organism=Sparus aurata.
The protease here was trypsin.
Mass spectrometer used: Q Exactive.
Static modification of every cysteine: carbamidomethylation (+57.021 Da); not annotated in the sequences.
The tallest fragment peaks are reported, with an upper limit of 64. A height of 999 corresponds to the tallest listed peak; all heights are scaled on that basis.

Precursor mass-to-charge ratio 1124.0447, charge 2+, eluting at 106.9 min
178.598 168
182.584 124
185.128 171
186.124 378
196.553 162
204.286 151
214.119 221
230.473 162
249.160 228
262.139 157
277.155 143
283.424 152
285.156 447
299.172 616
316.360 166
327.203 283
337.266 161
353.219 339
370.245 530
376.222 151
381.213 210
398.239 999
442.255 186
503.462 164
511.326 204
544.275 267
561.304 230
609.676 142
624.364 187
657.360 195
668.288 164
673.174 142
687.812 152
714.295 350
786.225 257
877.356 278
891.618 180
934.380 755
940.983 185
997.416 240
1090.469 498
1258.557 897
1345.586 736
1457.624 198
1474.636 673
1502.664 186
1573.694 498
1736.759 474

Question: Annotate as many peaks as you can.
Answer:
m/z 262.14: y2
m/z 714.30: y6
m/z 877.36: y7
m/z 934.38: y8
m/z 1090.47: y10
m/z 1258.56: y12
m/z 1345.59: y13
m/z 1474.64: y14
m/z 1573.69: y15
m/z 1736.76: y16
m/z 185.13: b2
m/z 299.17: b3
m/z 398.24: b4
m/z 511.33: b5
m/z 381.21: b4-NH3
m/z 657.36: b6-NH3
m/z 370.25: a4
m/z 186.12: internal NV-CO
m/z 214.12: internal NV
m/z 249.16: internal LY-CO
m/z 277.16: internal LY
m/z 285.16: internal ANV
m/z 327.20: internal NVL
m/z 376.22: internal VLY

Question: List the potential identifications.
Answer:
1. IANVLYVESPAGVGYSYSDDK	secure

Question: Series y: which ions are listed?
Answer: y2, y6, y7, y8, y10, y12, y13, y14, y15 and y16.

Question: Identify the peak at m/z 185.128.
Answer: m/z 185.128 is labelled b2, which refers to the first 2 residues (IA), charge 1+.

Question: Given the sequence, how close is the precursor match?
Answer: The m/z calculates to 1124.0444, so the error is +0.2 ppm.